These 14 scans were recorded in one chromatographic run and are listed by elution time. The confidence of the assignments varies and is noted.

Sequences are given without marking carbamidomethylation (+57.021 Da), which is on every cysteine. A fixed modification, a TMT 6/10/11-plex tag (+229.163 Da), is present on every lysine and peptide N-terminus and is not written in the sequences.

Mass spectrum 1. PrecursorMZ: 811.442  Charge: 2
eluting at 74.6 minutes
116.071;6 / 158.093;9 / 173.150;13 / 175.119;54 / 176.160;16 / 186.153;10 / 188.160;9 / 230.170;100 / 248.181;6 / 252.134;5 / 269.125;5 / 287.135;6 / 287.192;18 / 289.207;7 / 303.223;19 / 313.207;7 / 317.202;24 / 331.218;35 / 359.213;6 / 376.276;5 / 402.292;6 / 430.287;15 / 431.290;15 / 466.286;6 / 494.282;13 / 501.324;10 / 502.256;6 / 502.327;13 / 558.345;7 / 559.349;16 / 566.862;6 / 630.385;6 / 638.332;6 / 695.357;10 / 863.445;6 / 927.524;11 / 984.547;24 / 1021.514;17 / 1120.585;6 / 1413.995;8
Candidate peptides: unidentified

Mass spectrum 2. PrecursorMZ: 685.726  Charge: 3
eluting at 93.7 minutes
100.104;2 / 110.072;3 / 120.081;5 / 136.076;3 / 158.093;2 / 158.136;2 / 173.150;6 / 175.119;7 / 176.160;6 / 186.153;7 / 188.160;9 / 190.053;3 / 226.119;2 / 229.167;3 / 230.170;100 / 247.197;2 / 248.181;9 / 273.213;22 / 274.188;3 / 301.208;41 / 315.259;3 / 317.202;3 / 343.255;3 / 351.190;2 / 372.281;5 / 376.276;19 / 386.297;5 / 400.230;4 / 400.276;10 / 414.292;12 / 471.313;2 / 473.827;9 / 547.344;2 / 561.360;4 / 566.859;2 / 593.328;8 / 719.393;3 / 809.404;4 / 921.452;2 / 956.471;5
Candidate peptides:
- AVFGDSDADVNKK via the M+2 peak (0.99)
Assigned peaks: y1+ +K 376.276; y4++ +VNK 473.827; y6++ +AD 566.859; b1+ +A 301.208; b2+ +V 400.276; b3+ +F 547.344; b5+ +GD 719.393; b7+ +SD 921.452; a1+ 273.213; a2+ 372.281; immonium F 120.081; intact tag 230.170

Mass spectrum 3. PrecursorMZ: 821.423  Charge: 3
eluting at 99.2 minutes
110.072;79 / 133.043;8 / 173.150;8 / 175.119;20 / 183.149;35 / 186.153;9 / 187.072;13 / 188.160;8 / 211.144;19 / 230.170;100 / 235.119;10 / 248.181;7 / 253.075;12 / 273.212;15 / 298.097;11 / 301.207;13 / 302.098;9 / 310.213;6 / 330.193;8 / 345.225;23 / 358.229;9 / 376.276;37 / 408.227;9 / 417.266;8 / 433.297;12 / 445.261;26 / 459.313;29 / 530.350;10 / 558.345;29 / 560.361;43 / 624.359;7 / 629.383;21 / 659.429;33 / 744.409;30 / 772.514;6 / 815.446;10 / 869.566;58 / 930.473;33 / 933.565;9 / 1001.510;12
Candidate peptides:
- AGSIADADATECHPIVTM[+15.9949]K via the M+1 peak (0.99)
Assigned peaks: y1+ +K 376.276; y3+ +TM[+15.9949] 624.359; y6+ +PIV 933.565; b1+ +A 301.207; b2+ +G 358.229; b3+ +S 445.261; b4+ +I 558.345; b5+ +A 629.383; b6+ +D 744.409; b7+ +A 815.446; b8+ +D 930.473; b9+ +A 1001.510; y2-CH4SO+ 459.313; y3-CH4SO+ 560.361; y4-CH4SO+ 659.429; y5-CH4SO+ 772.514; y6-CH4SO+ 869.566; a1+ 273.212; a3+ 417.266; a4+ 530.350; internal DAD 302.098; internal PIV 310.213; immonium H 110.072; immonium C(cam) 133.043; intact tag 230.170

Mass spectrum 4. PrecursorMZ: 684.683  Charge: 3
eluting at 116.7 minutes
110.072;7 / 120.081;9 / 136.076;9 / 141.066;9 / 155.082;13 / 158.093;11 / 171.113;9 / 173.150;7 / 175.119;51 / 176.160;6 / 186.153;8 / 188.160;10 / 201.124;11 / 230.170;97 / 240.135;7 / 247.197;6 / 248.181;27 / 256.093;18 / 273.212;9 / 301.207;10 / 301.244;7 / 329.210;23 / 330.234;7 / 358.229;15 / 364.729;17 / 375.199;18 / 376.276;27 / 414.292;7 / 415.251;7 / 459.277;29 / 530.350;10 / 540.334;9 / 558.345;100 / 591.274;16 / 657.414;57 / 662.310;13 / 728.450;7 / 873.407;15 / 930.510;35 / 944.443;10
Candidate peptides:
- GATVVASDIAGAM[+15.9949]ASEAER via the M+1 peak (0.99)
Assigned peaks: y1+ +R 175.119; y3+ +AE 375.199; y5+ +SE 591.274; y6+ +A 662.310; b2+ +GA 358.229; b3+ +T 459.277; b4+ +V 558.345; b5+ +V 657.414; b6+ +A 728.450; b8+ +SD 930.510; y1-NH3+ 158.093; y9-CH4SO+ 873.407; y10-CH4SO+ 944.443; b4-H2O+ 540.334; a2+ 330.234; a4+ 530.350; internal VA 171.113; internal TV 201.124; intact tag 230.170

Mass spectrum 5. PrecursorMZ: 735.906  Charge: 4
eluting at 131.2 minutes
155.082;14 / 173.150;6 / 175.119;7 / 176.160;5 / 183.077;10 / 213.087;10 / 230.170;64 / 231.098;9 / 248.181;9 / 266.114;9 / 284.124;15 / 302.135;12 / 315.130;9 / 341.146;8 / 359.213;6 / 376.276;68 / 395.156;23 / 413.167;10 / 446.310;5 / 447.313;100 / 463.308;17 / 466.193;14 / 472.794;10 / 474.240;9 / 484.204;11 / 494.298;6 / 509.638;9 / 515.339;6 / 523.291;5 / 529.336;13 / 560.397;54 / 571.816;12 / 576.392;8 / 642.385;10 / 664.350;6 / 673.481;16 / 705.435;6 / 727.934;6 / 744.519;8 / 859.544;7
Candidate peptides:
- EDLKIPEAM[+15.9949]AQPPPGADELSK via the M+1 peak (0.90)
Assigned peaks: y1+ +K 376.276; y2+ +S 463.308; y3+ +L 576.392; y4+ +E 705.435; y8++ 523.291; y9++ +P 571.816; b1+ +E 359.213; b2+ +D 474.240; b4++ +LK 472.794; b5++ +I 529.336; b7++ +PE 642.385; internal PGAD 341.146; intact tag 230.170

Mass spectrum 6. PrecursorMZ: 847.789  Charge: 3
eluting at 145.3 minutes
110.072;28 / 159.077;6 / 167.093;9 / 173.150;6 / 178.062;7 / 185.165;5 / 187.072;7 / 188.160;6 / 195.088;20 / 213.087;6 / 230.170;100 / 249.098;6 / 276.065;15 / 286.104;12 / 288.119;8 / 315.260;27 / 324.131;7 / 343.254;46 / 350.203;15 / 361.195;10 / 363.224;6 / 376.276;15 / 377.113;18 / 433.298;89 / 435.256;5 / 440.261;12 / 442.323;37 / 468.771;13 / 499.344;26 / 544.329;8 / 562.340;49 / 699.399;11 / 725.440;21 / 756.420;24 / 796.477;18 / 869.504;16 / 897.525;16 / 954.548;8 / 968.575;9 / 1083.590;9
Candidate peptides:
- IVGPEATGETCDIVIGHEGK via the M+1 peak (0.99)
Assigned peaks: y1+ +K 376.276; y2+ +G 433.298; y3+ +E 562.340; y4+ +H 699.399; y4++ 350.203; y5+ +G 756.420; y6+ +I 869.504; y6++ 435.256; y7+ +V 968.575; b1+ +I 343.254; b2+ +V 442.323; b3+ +G 499.344; b5+ +PE 725.440; b6+ +A 796.477; b7+ +T 897.525; b8+ +G 954.548; b9+ +E 1083.590; y3-H2O+ 544.329; a1+ 315.260; internal TG 159.077; internal GH-CO 167.093; internal GE 187.072; internal GH 195.088; internal CD 276.065; internal TGE 288.119; internal GHE 324.131; internal TCD 377.113; immonium H 110.072; intact tag 230.170

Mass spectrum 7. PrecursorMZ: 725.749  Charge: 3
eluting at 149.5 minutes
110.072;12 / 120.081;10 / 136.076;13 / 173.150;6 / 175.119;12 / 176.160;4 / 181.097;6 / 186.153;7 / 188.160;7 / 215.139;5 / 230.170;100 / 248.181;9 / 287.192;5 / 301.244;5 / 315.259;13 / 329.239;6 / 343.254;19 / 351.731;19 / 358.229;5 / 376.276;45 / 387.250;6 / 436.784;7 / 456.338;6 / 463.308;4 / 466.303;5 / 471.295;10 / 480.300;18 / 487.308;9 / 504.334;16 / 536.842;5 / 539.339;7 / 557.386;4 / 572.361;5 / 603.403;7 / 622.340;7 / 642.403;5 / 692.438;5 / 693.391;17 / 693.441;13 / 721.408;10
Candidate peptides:
- KDAVSLAFGCQYK via the M+1 peak (0.99)
Assigned peaks: y1+ +K 376.276; y2+ +Y 539.339; b2++ +KD 351.731; b3++ +A 387.250; b4++ +V 436.784; b5++ +S 480.300; b6++ +L 536.842; b7++ +A 572.361; b5-H2O++ 471.295; immonium F 120.081; immonium Y 136.076; intact tag 230.170

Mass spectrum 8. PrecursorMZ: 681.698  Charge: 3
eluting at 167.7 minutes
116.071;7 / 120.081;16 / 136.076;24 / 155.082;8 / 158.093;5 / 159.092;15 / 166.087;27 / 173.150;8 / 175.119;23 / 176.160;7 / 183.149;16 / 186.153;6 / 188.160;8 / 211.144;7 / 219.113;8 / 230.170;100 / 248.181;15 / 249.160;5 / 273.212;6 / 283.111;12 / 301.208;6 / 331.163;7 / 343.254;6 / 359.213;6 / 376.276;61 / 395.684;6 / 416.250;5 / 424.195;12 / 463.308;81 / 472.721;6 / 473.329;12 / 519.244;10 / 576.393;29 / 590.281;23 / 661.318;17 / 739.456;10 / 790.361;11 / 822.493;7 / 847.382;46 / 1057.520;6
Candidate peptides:
- ECAAEGPLVM[+15.9949]YISK via the M+1 peak (0.99)
Assigned peaks: y1+ +K 376.276; y2+ +S 463.308; y3+ +I 576.393; y4+ +Y 739.456; b1+ +E 359.213; b2+ +C 519.244; b3+ +A 590.281; b4+ +A 661.318; b5+ +E 790.361; b6+ +G 847.382; b8+ +PL 1057.520; y5-CH4SO+ 822.493; internal GP 155.082; internal PL-CO 183.149; internal PL 211.144; immonium Y 136.076; intact tag 230.170

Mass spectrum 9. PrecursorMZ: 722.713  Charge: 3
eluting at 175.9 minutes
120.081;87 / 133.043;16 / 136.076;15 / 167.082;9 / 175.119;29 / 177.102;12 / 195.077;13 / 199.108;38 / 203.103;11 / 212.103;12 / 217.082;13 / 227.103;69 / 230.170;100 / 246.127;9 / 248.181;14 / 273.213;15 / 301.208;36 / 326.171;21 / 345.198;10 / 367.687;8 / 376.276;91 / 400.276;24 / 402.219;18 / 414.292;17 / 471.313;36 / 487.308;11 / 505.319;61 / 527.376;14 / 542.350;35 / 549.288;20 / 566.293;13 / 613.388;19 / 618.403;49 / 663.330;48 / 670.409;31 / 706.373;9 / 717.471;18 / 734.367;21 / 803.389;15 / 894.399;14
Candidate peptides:
- AVAAAGFNPNNGLGDLYDR via the M+2 peak (0.70)
Assigned peaks: y1+ +R 175.119; y4+ +LYD 566.293; b1+ +A 301.208; b2+ +V 400.276; b3+ +A 471.313; b4+ +A 542.350; b5+ +A 613.388; b6+ +G 670.409; a1+ 273.213; immonium F 120.081; immonium Y 136.076; intact tag 230.170

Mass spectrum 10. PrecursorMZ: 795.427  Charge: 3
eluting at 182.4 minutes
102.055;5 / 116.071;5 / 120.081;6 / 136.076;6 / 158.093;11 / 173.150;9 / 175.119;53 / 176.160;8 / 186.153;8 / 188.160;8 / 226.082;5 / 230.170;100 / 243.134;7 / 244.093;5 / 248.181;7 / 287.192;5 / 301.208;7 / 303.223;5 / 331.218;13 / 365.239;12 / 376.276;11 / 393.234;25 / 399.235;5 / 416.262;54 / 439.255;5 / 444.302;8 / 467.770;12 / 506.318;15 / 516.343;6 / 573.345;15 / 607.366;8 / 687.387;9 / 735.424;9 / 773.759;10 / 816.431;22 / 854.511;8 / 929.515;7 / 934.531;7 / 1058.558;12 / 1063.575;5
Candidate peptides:
- TLENELEVVEGM[+15.9949]KFDR via the M+1 peak (0.99)
Assigned peaks: y1+ +R 175.119; b1+ +T 331.218; b2+ +L 444.302; b3+ +E 573.345; b4+ +N 687.387; b5+ +E 816.431; b6+ +L 929.515; b7+ +E 1058.558; y1-NH3+ 158.093; y6-CH4SO+ 934.531; y7-CH4SO+ 1063.575; a1+ 303.223; prec-CH4SO+++ 773.759; immonium E 102.055; immonium F 120.081; intact tag 230.170

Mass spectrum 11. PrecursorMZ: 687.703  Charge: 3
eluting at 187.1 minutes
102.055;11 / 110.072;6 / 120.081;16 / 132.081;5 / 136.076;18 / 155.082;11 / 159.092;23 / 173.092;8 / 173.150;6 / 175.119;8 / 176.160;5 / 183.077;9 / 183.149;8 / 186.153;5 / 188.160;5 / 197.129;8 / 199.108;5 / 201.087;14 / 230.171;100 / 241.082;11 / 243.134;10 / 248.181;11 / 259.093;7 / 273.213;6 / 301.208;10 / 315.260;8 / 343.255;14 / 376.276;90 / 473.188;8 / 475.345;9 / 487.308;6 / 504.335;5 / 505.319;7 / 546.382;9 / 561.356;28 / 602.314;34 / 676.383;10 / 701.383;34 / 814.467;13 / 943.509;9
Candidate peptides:
- AWDVIEAEELN[+0.9840]GQK (0.90)
Assigned peaks: y1+ +K 376.276; y2+ +Q 504.335; y3+ +G 561.356; y4+ +N[+0.9840] 676.383; b1+ +A 301.208; b3+ +WD 602.314; b4+ +V 701.383; b5+ +I 814.467; b6+ +E 943.509; y2-NH3+ 487.308; a1+ 273.213; internal EA-CO 173.092; internal EA-H2O 183.077; internal EA 201.087; internal EE-H2O 241.082; internal IE 243.134; internal EE 259.093; immonium E 102.055; immonium W 159.092; intact tag 230.171

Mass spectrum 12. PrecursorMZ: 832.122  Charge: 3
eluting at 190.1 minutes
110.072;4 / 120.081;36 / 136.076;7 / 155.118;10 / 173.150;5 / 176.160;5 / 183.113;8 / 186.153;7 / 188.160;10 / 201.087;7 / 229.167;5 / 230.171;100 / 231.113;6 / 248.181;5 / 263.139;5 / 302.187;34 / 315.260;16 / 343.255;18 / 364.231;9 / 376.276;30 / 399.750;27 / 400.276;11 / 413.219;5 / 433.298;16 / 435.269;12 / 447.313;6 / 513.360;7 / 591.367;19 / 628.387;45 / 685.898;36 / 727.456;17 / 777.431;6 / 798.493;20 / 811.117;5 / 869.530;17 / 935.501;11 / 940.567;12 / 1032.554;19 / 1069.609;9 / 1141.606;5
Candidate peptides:
- IGLDVAAAEFM[+15.9949]VPGTGEGTGK (0.90)
Assigned peaks: y1+ +K 376.276; y2+ +G 433.298; y4+ +GT 591.367; y6+ +GE 777.431; y8+ +GT 935.501; y9+ +P 1032.554; b1+ +I 343.255; b2+ +G 400.276; b3+ +L 513.360; b4+ +D 628.387; b5+ +V 727.456; b6+ +A 798.493; b7+ +A 869.530; b8+ +A 940.567; b9+ +E 1069.609; a1+ 315.260; internal AE 201.087; immonium F 120.081; intact tag 230.171

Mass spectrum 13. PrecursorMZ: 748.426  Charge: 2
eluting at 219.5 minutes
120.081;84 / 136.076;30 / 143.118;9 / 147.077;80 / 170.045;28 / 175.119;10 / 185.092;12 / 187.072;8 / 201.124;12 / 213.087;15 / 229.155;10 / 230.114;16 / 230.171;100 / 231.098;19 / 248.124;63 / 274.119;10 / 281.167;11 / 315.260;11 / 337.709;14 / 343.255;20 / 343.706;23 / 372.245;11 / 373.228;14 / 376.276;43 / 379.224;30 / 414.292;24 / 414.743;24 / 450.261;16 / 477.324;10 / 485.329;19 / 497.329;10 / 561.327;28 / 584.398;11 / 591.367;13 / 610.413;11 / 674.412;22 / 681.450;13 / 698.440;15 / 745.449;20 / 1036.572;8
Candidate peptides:
- LAM[+15.9949]LAFSGIVTQ (0.99)
Assigned peaks: y1+ +Q 147.077; y2+ +T 248.124; b1+ +L 343.255; b2+ +A 414.292; b3+ +M[+15.9949] 561.327; b4+ +L 674.412; b5+ +A 745.449; b8+ +FSG 1036.572; y2-H2O+ 230.114; y2-NH3+ 231.098; b3-CH4SO+ 497.329; b4-CH4SO+ 610.413; b5-CH4SO+ 681.450; a1+ 315.260; internal VT 201.124; immonium F 120.081; intact tag 230.171

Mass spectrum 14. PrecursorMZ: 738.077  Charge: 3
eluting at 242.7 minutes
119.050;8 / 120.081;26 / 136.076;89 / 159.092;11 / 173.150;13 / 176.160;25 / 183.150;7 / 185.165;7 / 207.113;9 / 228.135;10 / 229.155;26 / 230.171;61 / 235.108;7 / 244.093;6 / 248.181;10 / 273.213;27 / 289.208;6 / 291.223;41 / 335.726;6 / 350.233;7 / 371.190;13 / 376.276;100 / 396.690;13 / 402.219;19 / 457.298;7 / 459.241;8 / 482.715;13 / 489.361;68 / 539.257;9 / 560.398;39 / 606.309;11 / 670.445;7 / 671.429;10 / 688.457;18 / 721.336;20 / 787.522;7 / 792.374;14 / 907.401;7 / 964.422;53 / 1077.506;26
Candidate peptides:
- GN[+0.9840]GFDADGLYALVQALK via the M+1 peak (0.70)
Assigned peaks: y1+ +K 376.276; y2+ +L 489.361; y3+ +A 560.398; y4+ +Q 688.457; y5+ +V 787.522; b2+ +GN[+0.9840] 402.219; b3+ +G 459.241; b4+ +F 606.309; b5+ +D 721.336; b6+ +A 792.374; b7+ +D 907.401; b8+ +G 964.422; b9+ +L 1077.506; y4-H2O+ 670.445; y4-NH3+ 671.429; internal YA-CO 207.113; internal VQ 228.135; internal YA 235.108; internal ADG 244.093; immonium F 120.081; immonium Y 136.076; intact tag 230.171

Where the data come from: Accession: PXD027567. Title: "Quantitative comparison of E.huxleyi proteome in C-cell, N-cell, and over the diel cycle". The sample analysed here came from Emiliania huxleyi. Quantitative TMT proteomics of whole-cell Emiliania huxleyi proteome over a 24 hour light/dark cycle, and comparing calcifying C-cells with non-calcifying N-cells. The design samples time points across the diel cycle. Cells sonicated in SDS buffer, FASP/on-filter tryptic digest, TMT labelling, C18 desalting; nanoLC (EASY-nLC 1000, C18, 4 h gradient) on Q Exactive HF. The protein sample was treated with trypsin for digestion. Instrument: Q Exactive HF, HCD.